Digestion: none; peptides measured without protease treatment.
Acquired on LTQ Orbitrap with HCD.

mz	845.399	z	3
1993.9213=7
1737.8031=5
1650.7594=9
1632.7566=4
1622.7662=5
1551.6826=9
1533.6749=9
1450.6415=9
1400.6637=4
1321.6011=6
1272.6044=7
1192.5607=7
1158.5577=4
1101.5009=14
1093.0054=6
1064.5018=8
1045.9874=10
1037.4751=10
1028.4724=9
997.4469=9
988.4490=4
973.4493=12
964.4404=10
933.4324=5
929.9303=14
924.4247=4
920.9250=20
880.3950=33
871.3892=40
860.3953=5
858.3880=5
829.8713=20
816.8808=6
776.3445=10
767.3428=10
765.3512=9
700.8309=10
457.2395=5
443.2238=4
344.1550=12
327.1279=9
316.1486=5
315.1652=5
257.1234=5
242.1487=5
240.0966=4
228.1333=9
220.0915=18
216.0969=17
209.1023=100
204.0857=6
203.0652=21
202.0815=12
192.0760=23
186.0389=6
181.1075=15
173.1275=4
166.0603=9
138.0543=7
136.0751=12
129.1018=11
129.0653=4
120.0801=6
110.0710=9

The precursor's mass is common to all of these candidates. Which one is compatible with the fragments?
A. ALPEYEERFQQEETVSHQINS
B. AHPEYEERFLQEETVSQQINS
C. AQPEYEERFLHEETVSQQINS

Best fit: B

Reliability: very strong, 99%
What each peak is: H immonium 110.0710, F immonium 120.0801, Y immonium 136.0751, a2 181.1075, y2-18 202.0815, y2-17 203.0652, b2 209.1023, internal-SQ 216.0969, y2 220.0915, internal-IN 228.1333, internal-LQ 242.1487, internal-QQ 257.1234, y3-18 315.1652, y3-17 316.1486, internal-SQQ 344.1550, y4-18 443.2238, internal-SQQI 457.2395, b11^2 700.8309, b12^2 765.3512, b13^2 829.8713, b14-18^2 871.3892, b14^2 880.3950, b15-18^2 920.9250, b15^2 929.9303, b16-18^2 964.4404, b16^2 973.4493, y9-17 988.4490, b17-18^2 1028.4724, b17^2 1037.4751, b18^2 1101.5009, b10 1272.6044, b11 1400.6637